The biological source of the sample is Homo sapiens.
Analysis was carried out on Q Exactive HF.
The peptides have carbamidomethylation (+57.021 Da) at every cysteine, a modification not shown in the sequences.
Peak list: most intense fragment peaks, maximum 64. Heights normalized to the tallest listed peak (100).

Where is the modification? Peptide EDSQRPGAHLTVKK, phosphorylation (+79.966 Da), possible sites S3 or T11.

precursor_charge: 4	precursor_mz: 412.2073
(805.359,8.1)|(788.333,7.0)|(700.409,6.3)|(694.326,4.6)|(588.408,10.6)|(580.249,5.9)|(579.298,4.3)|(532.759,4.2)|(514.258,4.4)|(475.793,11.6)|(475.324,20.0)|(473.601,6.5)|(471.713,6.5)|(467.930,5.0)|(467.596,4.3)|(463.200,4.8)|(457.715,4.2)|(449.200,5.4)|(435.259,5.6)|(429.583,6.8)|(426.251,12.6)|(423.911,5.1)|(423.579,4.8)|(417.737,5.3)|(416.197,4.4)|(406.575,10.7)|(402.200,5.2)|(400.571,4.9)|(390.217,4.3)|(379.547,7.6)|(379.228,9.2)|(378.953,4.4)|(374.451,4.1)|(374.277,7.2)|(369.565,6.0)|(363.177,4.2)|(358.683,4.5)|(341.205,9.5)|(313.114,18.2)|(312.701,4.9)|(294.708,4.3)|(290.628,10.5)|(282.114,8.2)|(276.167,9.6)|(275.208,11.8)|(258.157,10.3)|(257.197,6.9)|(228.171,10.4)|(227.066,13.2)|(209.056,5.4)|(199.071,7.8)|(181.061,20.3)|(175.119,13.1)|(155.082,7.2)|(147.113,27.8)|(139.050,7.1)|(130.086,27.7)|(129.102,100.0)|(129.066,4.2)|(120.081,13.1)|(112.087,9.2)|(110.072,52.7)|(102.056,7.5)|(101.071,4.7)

The modification is placed on S3, which gives EDS[Phospho]QRPGAHLTVKK. With the modification on S3 there is a fit to y4 at 475.324, y9 2+ at 475.793 and y5 at 588.408; with it on T11 there is not.

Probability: 99%
Labelled peaks: 147.113 [y1], 275.208 [y2], 374.277 [y3], 475.324 [y4], 588.408 [y5], 294.708 [y5 2+], 475.793 [y9 2+], 369.565 [y10 3+], 129.102 [y1-H2O], 130.086 [y1-NH3], 257.197 [y2-H2O], 227.066 [b2-H2O], 102.056 [a1], 363.177 [int PGAH], 101.071 [imm Q], 110.072 [imm H], 112.087 [imm R-NH3]